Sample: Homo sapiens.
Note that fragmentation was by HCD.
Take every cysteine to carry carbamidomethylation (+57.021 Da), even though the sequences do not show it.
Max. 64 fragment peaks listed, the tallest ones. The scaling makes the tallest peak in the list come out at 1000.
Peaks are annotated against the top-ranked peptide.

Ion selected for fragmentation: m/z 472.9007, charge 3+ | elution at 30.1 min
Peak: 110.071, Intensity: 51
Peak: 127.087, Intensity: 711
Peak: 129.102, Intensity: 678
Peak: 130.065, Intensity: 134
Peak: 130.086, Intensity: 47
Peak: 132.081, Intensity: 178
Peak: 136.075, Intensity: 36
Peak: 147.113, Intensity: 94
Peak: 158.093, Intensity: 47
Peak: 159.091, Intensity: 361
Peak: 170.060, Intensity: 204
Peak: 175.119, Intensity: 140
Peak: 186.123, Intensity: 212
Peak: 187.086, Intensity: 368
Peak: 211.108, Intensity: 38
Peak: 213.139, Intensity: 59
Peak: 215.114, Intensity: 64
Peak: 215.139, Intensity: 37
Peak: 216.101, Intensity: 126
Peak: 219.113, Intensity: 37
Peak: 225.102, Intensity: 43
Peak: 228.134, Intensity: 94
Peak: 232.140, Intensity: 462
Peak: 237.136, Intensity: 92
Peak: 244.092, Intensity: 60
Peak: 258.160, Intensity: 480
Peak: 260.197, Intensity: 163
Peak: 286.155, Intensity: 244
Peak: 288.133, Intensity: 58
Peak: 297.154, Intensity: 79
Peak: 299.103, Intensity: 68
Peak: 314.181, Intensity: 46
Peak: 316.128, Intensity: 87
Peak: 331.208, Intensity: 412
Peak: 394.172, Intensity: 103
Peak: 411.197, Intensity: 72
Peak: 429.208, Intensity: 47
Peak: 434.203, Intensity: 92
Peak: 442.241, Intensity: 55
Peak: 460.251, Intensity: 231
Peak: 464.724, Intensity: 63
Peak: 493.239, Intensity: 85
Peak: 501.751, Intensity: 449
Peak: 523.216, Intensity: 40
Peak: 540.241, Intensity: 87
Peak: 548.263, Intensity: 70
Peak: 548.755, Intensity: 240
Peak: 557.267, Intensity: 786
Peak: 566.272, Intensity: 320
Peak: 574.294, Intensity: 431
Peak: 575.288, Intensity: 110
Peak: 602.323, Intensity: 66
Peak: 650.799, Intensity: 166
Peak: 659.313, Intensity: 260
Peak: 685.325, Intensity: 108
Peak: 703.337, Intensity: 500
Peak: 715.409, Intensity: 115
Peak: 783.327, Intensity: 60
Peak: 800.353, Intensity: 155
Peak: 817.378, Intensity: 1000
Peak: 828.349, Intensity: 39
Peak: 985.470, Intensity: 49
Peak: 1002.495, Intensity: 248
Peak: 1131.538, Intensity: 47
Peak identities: 175.12 [y1 +R], 232.14 [y2 +G], 331.21 [y3 +V], 460.25 [y4 +E], 574.29 [y5 +N], 703.34 [y6 +E], 817.38 [y7 +N], 1002.50 [y9 +GK], 501.75 [y9^2], 1131.54 [y10 +E], 566.27 [y10^2], 659.31 [y11^2 +W], 286.16 [b2 +VW], 158.09 [y1-NH3], 215.11 [y2-NH3], 314.18 [y3-NH3], 442.24 [y4-H2O], 557.27 [y5-NH3], 685.33 [y6-H2O], 800.35 [y7-NH3], 464.72 [y8-NH3^2], 985.47 [y9-NH3], 493.24 [y9-NH3^2], 650.80 [y11-NH3^2], 258.16 [a2], 186.12 [GK internal], 244.09 [NE internal], 288.13 [WE-CO internal], 316.13 [WE internal], 429.21 [EGKN internal], 159.09 [imm(W)]
Candidates, best first:
  VWEGKNENEVGR, 99%
Modifications: none
Formula: C60H93N19O21
Theoretical neutral mass: 1415.6793 Da
Bond coverage: 10 of 11
Protein: GDP-mannose 4,6 dehydratase (GMDS, O60547)
Taxon: Homo sapiens
Observed mass: 1415.680 Da
Order not shown by the fragments: G4-K5